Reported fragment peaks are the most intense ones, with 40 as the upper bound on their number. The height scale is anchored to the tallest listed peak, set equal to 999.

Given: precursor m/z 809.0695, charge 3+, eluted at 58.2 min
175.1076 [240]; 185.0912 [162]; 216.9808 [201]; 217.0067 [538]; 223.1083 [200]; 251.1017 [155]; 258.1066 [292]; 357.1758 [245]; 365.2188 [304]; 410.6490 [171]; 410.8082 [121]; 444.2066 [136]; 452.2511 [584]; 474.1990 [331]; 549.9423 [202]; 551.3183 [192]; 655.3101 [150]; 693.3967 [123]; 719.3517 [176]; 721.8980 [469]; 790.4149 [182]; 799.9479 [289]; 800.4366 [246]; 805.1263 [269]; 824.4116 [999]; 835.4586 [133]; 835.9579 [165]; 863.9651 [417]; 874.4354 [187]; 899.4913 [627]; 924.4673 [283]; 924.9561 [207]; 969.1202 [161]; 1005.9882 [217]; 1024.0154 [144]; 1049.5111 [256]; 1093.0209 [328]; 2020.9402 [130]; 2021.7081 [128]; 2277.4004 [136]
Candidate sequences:
  SYETM(+15.99)AGAGVPFSANGRPLASGIR (probable, 90%)
Modified residues: oxidation on M5; Precursor error: +0.4 ppm; Intensity explained: 23%; Bond coverage: 6 of 23; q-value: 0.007; Order not shown by the fragments: S1-Y2, E3-M5, G9-V10, P11-R24
Identified fragments:
  223.1083 a2+
  251.1017 b2+
  721.8980 y14++
  799.9479 y16++
  835.4586 y17++
  835.9579 y17++ isotope
  863.9651 y18++
  899.4913 y19++

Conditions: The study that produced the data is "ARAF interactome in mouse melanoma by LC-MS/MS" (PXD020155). Species sampled: Mus musculus. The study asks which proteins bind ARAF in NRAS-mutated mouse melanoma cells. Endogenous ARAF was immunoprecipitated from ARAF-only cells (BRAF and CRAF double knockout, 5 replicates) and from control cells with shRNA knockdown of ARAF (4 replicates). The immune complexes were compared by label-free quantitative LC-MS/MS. Sample conditions: strain: NRAS-mutated mouse melanoma cells; material: cultured melanoma cells; medium: HAM F-12 with 10% fetal bovine serum; extract: anti-ARAF immunoprecipitation, on-bead tryptic digest. Digestion of the proteins employed trypsin. The instrument was Q Exactive HF-X, and the fragmentation method was HCD.